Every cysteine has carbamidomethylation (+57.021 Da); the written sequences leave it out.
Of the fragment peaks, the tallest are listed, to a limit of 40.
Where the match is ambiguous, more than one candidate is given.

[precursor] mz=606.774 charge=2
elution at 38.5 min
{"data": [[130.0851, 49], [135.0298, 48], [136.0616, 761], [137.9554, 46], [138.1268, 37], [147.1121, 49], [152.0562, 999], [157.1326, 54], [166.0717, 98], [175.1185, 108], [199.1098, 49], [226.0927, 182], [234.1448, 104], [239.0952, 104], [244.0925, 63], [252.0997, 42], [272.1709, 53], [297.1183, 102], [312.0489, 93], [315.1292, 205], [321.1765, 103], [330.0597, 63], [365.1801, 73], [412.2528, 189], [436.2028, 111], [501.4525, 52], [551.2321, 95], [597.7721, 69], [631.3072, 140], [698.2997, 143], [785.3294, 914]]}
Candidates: {"QDAISFDDSSK": "very strong"}
Modified residues: none
Chemical formula: C50H77N13O22
Calculated mass: 1211.5306 Da
Species: Homo sapiens
Measured neutral mass: 1211.533 Da
Termini: one end was not made by the enzyme
Residues whose order the peaks leave open: Q1-D2
Ion assignments: 147.1121 y1; 234.1448 y2; 321.1765 y3; 436.2028 y4; 551.2321 y5; 698.2997 y6; 785.3294 y7; 244.0925 b2; 315.1292 b3; 130.0851 y1-NH3; 297.1183 b3-H2O; 597.7721 precursor-H2O^2

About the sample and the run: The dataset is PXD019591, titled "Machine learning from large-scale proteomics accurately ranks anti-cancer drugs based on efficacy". The sample comes from Homo sapiens. The sample: material: cancer cell line. The sample was digested using trypsin. The spectra were recorded on Q Exactive Plus.